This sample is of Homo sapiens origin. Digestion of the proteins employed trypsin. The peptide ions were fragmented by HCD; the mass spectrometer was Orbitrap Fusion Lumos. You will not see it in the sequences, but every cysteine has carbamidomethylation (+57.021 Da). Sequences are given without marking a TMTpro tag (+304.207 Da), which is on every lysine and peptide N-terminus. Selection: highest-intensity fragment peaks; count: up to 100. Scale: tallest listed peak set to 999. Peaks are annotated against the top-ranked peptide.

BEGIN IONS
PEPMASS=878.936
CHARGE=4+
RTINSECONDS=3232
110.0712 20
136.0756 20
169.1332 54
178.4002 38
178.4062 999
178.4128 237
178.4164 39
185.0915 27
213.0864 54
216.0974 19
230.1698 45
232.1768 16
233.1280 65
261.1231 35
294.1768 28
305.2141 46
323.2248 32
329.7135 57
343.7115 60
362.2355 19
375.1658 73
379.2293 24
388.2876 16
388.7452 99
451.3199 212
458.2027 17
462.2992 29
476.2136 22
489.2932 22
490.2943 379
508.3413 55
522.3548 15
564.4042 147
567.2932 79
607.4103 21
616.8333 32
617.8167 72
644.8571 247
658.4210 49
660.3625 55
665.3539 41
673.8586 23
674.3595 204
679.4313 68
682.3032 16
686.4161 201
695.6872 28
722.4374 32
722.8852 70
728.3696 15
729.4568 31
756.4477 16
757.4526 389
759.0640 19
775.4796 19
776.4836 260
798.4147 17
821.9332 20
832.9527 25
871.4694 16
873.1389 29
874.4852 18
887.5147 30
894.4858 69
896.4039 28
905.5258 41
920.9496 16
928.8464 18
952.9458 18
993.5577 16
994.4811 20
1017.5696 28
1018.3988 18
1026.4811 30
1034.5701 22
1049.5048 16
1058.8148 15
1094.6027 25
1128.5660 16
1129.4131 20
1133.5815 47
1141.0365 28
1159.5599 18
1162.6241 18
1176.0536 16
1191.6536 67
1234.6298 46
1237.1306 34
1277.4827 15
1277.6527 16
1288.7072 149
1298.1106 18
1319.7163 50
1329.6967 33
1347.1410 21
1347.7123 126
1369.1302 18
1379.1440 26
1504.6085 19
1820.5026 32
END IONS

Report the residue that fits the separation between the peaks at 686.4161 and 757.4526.
gap=71.0365; residue=alanine (A); residue mass=71.0371

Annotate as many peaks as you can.
| m/z | ion |
|---|---|
| 451.3199 | y(1) +K |
| 564.4042 | y(2) +L |
| 679.4313 | y(3) +D |
| 776.4836 | y(4) +P |
| 388.7452 | y(4)(2+) |
| 905.5258 | y(5) +E |
| 1034.5701 | y(6) +E |
| 1162.6241 | y(7) +Q |
| 1277.6527 | y(8) +D |
| 896.4039 | y(12)(2+) |
| 952.9458 | y(13)(2+) +L |
| 1026.4811 | y(14)(2+) +F |
| 1141.0365 | y(16)(2+) +TQ |
| 362.2355 | b(1) +G |
| 490.2943 | b(2) +Q |
| 686.4161 | b(4) +PV |
| 757.4526 | b(5) +A |
| 1017.5696 | b(7) +PY |
| 1176.0536 | b(18)(2+) |
| 1369.1302 | b(21)(2+) +QEE |
| 887.5147 | y(5)-H2O |
| 920.9496 | y(13)-CH4SO(2+) |
| 994.4811 | y(14)-CH4SO(2+) |
| 462.2992 | a(2) |
| 658.4210 | a(4) |
| 729.4568 | a(5) |
| 375.1658 | int(PYN) |
| 476.2136 | int(PYNT) |
| 110.0712 | imm. H |
| 136.0756 | imm. Y |
| 305.2141 | tag ion |

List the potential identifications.
- GQPVAPYNTTQFLM[Oxidation]DDHDQEEPDLK (secure, 99%)